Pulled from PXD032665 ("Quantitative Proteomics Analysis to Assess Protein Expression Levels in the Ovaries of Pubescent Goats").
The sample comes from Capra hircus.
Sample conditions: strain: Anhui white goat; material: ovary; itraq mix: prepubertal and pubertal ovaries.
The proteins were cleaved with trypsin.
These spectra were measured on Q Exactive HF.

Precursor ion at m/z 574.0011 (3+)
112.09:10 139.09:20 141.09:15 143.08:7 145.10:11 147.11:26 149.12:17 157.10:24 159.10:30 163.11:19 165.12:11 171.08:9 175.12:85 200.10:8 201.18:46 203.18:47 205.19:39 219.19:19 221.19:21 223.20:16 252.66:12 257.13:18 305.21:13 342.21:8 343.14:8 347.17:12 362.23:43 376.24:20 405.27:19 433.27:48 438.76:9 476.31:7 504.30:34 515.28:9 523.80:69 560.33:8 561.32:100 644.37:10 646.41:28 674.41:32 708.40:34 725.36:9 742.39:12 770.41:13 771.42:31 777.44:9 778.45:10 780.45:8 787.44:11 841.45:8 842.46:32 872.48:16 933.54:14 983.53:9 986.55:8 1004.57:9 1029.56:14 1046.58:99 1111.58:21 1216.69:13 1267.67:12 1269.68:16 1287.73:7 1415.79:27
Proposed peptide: [iTRAQ8plex]-GAAGLP[Oxidation]GPK[iTRAQ8plex]GDR
Estimated confidence: 90%
Mods: an iTRAQ 8-plex tag on the N-terminus, oxidation on P6 and an iTRAQ 8-plex tag on K9 | Formula: C60[13C]14H126N22[15N]2O22 | Calculated mass: 1718.9889 Da | Intensity explained: 49% | Bond coverage: 9 of 11 | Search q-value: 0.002 | Precursor neutral mass: 1718.981 Da | Order taken from the database: P8-K9, G10-D11
Marked peaks:
| m/z | ion |
|---|---|
| 175.12 | y1 |
| 347.17 | y3 |
| 438.76 | y5^2 |
| 933.54 | y6 |
| 1046.58 | y7 |
| 523.80 | y7^2 |
| 1216.69 | y9 |
| 1287.73 | y10 |
| 644.37 | y10^2 |
| 362.23 | b1 |
| 433.27 | b2 |
| 504.30 | b3 |
| 561.32 | b4 |
| 674.41 | b5 |
| 1029.56 | y7-NH3 |
| 515.28 | y7-NH3^2 |
| 405.27 | a2 |
| 476.31 | a3 |
| 646.41 | a5 |
| 143.08 | internal-AA |
| 171.08 | internal-P[Oxidation]G |
| 200.10 | internal-AAG |
| 872.48 | internal-P[Oxidation]GPK[iTRAQ8plex]GD |
| 112.09 | R-NH3 immonium |